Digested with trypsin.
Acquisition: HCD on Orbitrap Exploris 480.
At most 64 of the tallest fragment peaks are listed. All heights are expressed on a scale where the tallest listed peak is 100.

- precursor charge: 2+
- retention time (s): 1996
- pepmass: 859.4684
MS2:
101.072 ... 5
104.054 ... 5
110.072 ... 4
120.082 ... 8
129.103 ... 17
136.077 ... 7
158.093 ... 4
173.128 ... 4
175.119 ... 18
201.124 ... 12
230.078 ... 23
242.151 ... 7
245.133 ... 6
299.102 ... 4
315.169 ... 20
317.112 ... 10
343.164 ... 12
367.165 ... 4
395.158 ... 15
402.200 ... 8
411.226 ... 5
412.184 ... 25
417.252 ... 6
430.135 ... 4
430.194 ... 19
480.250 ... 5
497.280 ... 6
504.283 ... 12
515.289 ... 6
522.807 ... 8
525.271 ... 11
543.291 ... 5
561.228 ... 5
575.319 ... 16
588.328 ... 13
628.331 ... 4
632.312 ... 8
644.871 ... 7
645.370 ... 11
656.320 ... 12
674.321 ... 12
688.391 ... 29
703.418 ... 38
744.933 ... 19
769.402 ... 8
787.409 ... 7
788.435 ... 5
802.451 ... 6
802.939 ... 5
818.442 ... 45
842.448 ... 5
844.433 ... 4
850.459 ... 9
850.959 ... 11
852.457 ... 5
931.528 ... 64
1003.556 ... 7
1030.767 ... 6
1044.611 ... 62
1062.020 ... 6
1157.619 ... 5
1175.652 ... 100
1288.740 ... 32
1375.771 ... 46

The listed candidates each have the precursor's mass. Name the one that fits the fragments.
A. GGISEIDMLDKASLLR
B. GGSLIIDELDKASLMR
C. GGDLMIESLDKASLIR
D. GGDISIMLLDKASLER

D, peptide GGDISIMLLDKASLER.

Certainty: secure, 99%
Fragment annotation:
* 175.119 = y_1
* 417.252 = y_3
* 504.283 = y_4
* 575.319 = y_5
* 703.418 = y_6
* 818.442 = y_7
* 931.528 = y_8
* 1044.611 = y_9
* 522.807 = y_9(2+)
* 1175.652 = y_10
* 588.328 = y_10(2+)
* 1288.740 = y_11
* 644.871 = y_11(2+)
* 1375.771 = y_12
* 688.391 = y_12(2+)
* 744.933 = y_13(2+)
* 802.451 = y_14(2+)
* 230.078 = b_3
* 343.164 = b_4
* 430.194 = b_5
* 674.321 = b_7
* 787.409 = b_8
* 158.093 = y_1-NH3
* 412.184 = b_5-H2O
* 525.271 = b_6-H2O
* 656.320 = b_7-H2O
* 769.402 = b_8-H2O
* 315.169 = a_4
* 402.200 = a_5
* 850.459 = precursor-H2O(2+)
* 850.959 = precursor-NH3(2+)
* 173.128 = IS-CO internal
* 201.124 = IS internal
* 245.133 = IM internal
* 104.054 = immonium M